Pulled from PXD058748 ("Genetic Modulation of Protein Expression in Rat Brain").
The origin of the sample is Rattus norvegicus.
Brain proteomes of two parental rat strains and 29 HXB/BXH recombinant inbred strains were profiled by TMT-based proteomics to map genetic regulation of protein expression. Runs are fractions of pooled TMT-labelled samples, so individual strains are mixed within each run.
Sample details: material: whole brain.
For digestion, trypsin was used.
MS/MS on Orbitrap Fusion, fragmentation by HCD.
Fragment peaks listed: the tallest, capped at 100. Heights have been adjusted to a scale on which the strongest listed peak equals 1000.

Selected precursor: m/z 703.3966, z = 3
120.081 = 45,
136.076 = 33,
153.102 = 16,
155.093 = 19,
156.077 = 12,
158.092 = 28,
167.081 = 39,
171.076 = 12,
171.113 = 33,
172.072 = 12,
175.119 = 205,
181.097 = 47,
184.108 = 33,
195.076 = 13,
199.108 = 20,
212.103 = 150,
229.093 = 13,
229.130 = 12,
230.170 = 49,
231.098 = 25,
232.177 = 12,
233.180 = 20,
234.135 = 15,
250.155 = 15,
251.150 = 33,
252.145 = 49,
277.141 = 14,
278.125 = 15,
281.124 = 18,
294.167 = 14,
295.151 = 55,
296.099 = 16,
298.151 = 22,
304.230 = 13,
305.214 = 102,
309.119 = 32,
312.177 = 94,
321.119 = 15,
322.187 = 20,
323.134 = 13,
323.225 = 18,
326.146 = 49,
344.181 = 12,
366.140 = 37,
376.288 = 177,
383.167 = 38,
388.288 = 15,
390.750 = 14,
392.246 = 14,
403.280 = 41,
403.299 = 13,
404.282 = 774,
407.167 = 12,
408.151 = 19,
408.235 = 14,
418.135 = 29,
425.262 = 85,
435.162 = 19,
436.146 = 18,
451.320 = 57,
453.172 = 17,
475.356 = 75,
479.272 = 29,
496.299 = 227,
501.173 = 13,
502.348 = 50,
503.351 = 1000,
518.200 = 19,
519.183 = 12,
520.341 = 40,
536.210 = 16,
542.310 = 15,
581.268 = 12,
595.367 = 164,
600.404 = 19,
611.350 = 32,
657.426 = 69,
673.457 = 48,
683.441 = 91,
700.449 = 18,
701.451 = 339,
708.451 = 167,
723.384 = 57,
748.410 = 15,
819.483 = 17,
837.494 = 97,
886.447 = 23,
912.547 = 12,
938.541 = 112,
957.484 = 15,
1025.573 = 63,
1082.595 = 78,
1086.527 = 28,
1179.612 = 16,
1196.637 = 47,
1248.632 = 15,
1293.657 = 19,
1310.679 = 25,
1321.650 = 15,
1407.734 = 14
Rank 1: (tmtpro)-VVPTPNNGSTELVALHR (99%)
Elemental formula: C86[13C]7H155N25[15N]2O28
Share of listed intensity explained: 78%
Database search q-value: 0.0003
Organism: Rattus norvegicus
Order not shown by the fragments: none
Identified fragments: 158.09: y1-NH3 | 171.11: internal-VA | 172.07: internal-NG | 175.12: y1 | 181.10: internal-PT-H2O | 184.11: internal-PN-CO | 199.11: internal-PT | 212.10: internal-PN | 229.09: internal-NN | 231.10: internal-TE | 251.15: internal-LH | 294.17: y2-H2O | 295.15: y2-NH3 | 305.21: intact tag | 312.18: y2 | 322.19: internal-ALH | 326.15: internal-PNN | 344.18: internal-TEL | 376.29: a1 | 383.17: internal-PNNG | 404.28: b1 | 408.24: y3-NH3 | 425.26: y3 | 475.36: a2 | 479.27: y4-NH3 | 496.30: y4 | 503.35: b2 | 581.27: internal-PTPNNG | 595.37: y5 | 600.40: b3 | 673.46: a4 | 683.44: b4-H2O | 701.45: b4 | 708.45: y6 | 819.48: y7-H2O | 837.49: y7 | 912.55: b6 | 938.54: y8 | 1025.57: y9 | 1082.60: y10 | 1179.61: y11-NH3 | 1196.64: y11 | 1293.66: y12-NH3 | 1310.68: y12 | 1407.73: y13